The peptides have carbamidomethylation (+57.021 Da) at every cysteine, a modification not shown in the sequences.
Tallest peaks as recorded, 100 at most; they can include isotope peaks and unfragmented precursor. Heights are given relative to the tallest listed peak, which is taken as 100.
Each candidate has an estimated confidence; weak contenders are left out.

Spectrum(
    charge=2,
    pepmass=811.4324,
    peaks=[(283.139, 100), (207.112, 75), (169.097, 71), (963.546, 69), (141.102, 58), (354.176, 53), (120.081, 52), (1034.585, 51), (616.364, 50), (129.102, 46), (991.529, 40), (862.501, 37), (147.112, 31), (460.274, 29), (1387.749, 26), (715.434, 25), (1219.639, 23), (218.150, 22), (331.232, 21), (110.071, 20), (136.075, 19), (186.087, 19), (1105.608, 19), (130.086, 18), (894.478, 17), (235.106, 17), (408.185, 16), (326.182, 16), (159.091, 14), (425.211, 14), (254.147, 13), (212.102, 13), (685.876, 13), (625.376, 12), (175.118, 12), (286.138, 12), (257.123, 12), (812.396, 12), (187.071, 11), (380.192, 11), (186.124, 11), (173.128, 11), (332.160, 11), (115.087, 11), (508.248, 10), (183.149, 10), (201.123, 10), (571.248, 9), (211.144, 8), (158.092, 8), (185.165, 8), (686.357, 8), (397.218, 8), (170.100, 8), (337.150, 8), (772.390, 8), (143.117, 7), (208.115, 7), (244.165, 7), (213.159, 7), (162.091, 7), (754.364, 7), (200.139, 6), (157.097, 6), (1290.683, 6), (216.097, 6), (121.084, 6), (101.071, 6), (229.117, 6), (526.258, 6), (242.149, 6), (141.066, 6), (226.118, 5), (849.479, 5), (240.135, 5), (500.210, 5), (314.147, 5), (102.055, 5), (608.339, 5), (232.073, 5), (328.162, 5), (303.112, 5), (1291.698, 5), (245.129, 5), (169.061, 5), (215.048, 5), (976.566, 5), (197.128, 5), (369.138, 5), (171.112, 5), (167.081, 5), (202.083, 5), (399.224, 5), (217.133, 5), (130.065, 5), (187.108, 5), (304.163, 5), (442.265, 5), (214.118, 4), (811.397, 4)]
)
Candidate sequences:
#1 SFPANAATFVGVE(me)VAK (confidence 0.40)
Precursor neutral mass: 1620.850 Da
Peak assignments:
120.08 → immonium F
121.08 → immonium F 13C
129.10 → y1-H2O
130.09 → y1-NH3
147.11 → y1
200.14 → y2-H2O
201.12 → y2-NH3
207.11 → a2
208.12 → a2 13C
218.15 → y2
235.11 → b2
257.12 → ANA internal
283.14 → PAN internal
304.16 → a3
314.15 → b3-H2O
328.16 → ANAA internal
332.16 → b3
354.18 → PANA internal
399.22 → VGVE(me) internal
425.21 → PANAA internal
442.27 → y4-H2O
460.27 → y4
500.21 → b5-NH3
526.26 → PANAAT internal
571.25 → b6-NH3
616.36 → y6
715.43 → y7
862.50 → y8
963.55 → y9
1034.59 → y10
1387.75 → y14

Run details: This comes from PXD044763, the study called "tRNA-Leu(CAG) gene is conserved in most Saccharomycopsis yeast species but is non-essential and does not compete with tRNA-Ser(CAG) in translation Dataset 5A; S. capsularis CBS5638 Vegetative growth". Taxon: Saccharomycopsis capsularis. Cells scraped from YPD agar; Preomics iST lysis, LysC/trypsin digestion, with or without iST column fractionation; C18 nanoLC (60 or 180 min gradient) on Q Exactive, data-dependent top-12 HCD. Digestion: trypsin. Spectrometer: Q Exactive. Peaks come from MaxQuant's processed lists, in which most multiply charged fragments are given as 1+.